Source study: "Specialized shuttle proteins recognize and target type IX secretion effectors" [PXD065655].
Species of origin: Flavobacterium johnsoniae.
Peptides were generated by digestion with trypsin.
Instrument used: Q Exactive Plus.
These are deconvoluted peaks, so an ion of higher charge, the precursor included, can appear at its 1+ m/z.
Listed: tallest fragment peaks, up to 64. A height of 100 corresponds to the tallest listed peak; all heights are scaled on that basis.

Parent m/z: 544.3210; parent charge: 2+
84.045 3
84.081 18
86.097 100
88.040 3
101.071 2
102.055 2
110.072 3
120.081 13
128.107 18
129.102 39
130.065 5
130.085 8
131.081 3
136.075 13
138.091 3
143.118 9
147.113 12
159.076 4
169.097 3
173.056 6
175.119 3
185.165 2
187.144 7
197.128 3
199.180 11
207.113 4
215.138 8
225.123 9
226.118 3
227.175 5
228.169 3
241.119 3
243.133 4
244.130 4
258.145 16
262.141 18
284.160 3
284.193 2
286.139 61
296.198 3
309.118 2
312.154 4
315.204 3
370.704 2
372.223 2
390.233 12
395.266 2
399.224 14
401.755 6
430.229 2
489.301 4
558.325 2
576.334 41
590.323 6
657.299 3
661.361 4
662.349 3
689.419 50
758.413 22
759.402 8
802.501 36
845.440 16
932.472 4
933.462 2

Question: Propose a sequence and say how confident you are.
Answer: DGLLISVKDK, 99%

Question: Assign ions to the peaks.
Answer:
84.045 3 none
84.081 18 Imm-K-NH3
86.097 100 Imm-L/I
88.040 3 a1
101.071 2 none
102.055 2 none
110.072 3 none
120.081 13 none
128.107 18 none
129.102 39 y1-H2O
130.065 5 none
130.085 8 y1-NH3
131.081 3 none
136.075 13 none
138.091 3 none
143.118 9 none
147.113 12 y1
159.076 4 none
169.097 3 none
173.056 6 b2
175.119 3 none
185.165 2 none
187.144 7 none
197.128 3 none
199.180 11 int(LL-CO)
207.113 4 none
215.138 8 none
225.123 9 none
226.118 3 none
227.175 5 int(LL)
228.169 3 int(VK)
241.119 3 none
243.133 4 none
244.130 4 y2-H2O
258.145 16 a3
262.141 18 y2
284.160 3 none
284.193 2 none
286.139 61 b3
296.198 3 none
309.118 2 none
312.154 4 none
315.204 3 int(SVK)
370.704 2 none
372.223 2 y3-H2O
390.233 12 y3
395.266 2 none
399.224 14 b4
401.755 6 y7 2+
430.229 2 int(SVKD)
489.301 4 y4
558.325 2 y5-H2O
576.334 41 y5
590.323 6 none
657.299 3 none
661.361 4 none
662.349 3 none
689.419 50 y6
758.413 22 none
759.402 8 none
802.501 36 y7
845.440 16 none
932.472 4 none
933.462 2 none

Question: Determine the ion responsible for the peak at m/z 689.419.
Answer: m/z 689.419 corresponds to y6, i.e. the last 6 residues (ISVKDK), charge 1+.

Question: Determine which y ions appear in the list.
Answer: y1, y2, y3, y4, y5, y6 and y7.

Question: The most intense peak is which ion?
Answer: Identity of m/z 86.097: Imm-L/I - the immonium ion of leucine or isoleucine.

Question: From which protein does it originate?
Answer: T9SS sorting signal type C domain-containing protein (SAMN05444388_1341, A0A1M5WDX0), residues 387 to 396.